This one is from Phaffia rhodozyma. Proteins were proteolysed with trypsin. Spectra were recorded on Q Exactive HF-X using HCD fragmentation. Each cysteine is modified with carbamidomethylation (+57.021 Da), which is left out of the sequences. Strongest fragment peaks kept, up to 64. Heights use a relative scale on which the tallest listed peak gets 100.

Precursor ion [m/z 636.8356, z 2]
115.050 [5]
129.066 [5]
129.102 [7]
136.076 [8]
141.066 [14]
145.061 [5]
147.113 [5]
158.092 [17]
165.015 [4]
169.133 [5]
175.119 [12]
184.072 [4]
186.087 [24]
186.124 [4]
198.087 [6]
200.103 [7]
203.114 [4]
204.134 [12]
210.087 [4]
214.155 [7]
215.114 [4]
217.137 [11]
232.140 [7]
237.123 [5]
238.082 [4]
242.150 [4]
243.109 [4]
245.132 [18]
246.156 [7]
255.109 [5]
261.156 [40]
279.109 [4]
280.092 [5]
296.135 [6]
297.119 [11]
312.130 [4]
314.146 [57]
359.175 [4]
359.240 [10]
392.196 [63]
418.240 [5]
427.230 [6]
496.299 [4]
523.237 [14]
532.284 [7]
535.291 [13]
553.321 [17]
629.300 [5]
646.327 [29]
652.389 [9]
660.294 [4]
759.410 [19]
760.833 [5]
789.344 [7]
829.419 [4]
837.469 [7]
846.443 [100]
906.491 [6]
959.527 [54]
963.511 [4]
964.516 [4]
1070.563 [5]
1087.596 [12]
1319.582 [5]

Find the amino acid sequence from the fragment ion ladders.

Precursor neutral mass is 1271.657 Da (m/z 636.8356, charge state 2+).

y series, reading in from the C-terminus, initial value water plus a proton (19.018):
y1 175.119: +156.101 = R
y2 232.140: +57.021 = G
y4 418.240: +186.100 = perhaps S + V (order unknown)
y5 532.284: +114.044 = N
y6 646.327: +114.043 = N
y7 759.410: +113.083 = L/I
y8 846.443: +87.033 = S
y9 959.527: +113.084 = L/I
Gap from the last y ion to MH+: 313.14 = residues not identified by this step

b series from the N-terminal end, starting value H+ (1.007):
b2 186.087: +185.080 = perhaps A + N, or G + Q (order unknown)
b3 314.146: +128.059 = Q
b4 427.230: +113.084 = L/I

Reading, N- to C-terminus: <gap 185.080>QLSLNN<gap 186.100>GR (unresolved stretches are given as masses). Read L as L or I.

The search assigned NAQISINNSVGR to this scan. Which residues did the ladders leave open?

Gap 185.080 -> NA (185.080)
Gap 186.100 -> SV (186.100)
Its calculated mass is 1271.658 Da, and the precursor gives 1271.657.

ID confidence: confident
Fragment ions:
m/z 158.092: a2
m/z 175.119: y1
m/z 186.087: b2
m/z 200.103: internal AQ
m/z 214.155: internal QI-CO
m/z 215.114: y2-NH3
m/z 232.140: y2
m/z 242.150: internal QI
m/z 296.135: b3-H2O
m/z 297.119: b3-NH3
m/z 314.146: b3
m/z 418.240: y4
m/z 427.230: b4
m/z 532.284: y5
m/z 535.291: y10-H2O^2
m/z 629.300: y6-NH3
m/z 646.327: y6
m/z 759.410: y7
m/z 829.419: y8-NH3
m/z 846.443: y8
m/z 959.527: y9
m/z 1070.563: y10-NH3